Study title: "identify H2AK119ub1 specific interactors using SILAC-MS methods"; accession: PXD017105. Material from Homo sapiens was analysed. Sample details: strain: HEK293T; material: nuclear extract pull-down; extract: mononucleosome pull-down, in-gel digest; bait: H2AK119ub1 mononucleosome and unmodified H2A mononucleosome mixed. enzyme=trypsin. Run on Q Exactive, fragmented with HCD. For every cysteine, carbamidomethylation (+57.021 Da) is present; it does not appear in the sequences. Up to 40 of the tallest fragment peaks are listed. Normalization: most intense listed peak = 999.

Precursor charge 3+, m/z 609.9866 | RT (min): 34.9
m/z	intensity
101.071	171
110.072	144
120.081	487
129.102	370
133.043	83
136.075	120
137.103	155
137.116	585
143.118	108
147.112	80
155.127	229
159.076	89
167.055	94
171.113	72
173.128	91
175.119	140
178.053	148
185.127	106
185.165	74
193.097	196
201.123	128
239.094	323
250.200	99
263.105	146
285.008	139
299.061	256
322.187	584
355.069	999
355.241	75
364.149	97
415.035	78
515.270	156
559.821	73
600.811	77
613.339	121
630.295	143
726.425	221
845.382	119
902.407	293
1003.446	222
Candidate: LK[Label:13C(6)15N(2)]ESFLVTGSQDCTVK[Label:13C(6)15N(2)]
Confidence in the match: firm, 99%
Elemental formula: C66[13C]12H130N16[15N]4O27S; Matched intensity: 39%; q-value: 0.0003; Source protein: Transducin beta-like protein 3 (TBL3, Q12788); Species: Homo sapiens; Order not fixed by the main ion series: L1-K2, E3-F5, S10-Q11, T14-V15
Assignments:
101.071: imm(Q)
120.081: imm(F)
133.043: imm(C(cam))
137.116: y1-H2O
155.127: y1
250.200: b2
355.241: y3
364.149: int(ESF)
515.270: y4
613.339: b5
630.295: y5
726.425: b6
845.382: y7
902.407: y8
1003.446: y9